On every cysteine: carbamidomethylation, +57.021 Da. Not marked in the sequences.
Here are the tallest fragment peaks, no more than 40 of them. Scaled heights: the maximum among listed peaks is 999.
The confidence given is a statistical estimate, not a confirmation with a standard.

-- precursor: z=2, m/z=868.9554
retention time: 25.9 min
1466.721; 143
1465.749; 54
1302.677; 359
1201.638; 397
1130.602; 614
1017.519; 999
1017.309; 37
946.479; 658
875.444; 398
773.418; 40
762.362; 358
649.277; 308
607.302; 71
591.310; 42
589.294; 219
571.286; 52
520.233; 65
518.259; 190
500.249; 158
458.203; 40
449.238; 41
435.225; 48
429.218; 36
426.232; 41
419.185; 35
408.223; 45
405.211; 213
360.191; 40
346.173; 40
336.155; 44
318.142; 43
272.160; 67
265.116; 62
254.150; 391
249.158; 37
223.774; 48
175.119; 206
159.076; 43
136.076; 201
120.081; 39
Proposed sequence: ASIYTAIAAILEDTER
ID confidence: 0.99
Mods: none
Calculated monoisotopic mass: 1735.8992 Da
Cleavages seen: 13 of 15
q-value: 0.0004
Protein: Clustered mitochondria protein homolog (clua, O15818)
Position in protein: 1081-1096
Organism: Dictyostelium discoideum
Precursor neutral mass: 1735.896 Da
Identified fragments:
1466.721; 143 (unassigned)
1465.749; 54 (y13)
1302.677; 359 (y12)
1201.638; 397 (y11)
1130.602; 614 (y10)
1017.519; 999 (y9)
1017.309; 37 (unassigned)
946.479; 658 (y8)
875.444; 398 (y7)
773.418; 40 (b8-H2O)
762.362; 358 (y6)
649.277; 308 (y5)
607.302; 71 (b6)
591.310; 42 (unassigned)
589.294; 219 (b6-H2O)
571.286; 52 (unassigned)
520.233; 65 (y4)
518.259; 190 (b5-H2O)
500.249; 158 (unassigned)
458.203; 40 (unassigned)
449.238; 41 (int IYTA)
435.225; 48 (b4)
429.218; 36 (unassigned)
426.232; 41 (unassigned)
419.185; 35 (unassigned)
408.223; 45 (unassigned)
405.211; 213 (y3)
360.191; 40 (unassigned)
346.173; 40 (unassigned)
336.155; 44 (int YTA)
318.142; 43 (int YTA-H2O)
272.160; 67 (b3)
265.116; 62 (int YT)
254.150; 391 (b3-H2O)
249.158; 37 (unassigned)
223.774; 48 (unassigned)
175.119; 206 (y1)
159.076; 43 (b2)
136.076; 201 (Y immonium)
120.081; 39 (unassigned)

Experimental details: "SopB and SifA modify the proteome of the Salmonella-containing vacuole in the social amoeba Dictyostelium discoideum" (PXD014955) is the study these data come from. Species listed for the study: Dictyostelium discoideum and Salmonella enterica subsp. enterica serovar Typhimurium str. 14028S. Sample details: fraction: gel slice 3. Digest: trypsin. The fragmentation method was HCD, and the measurements were made on Q Exactive.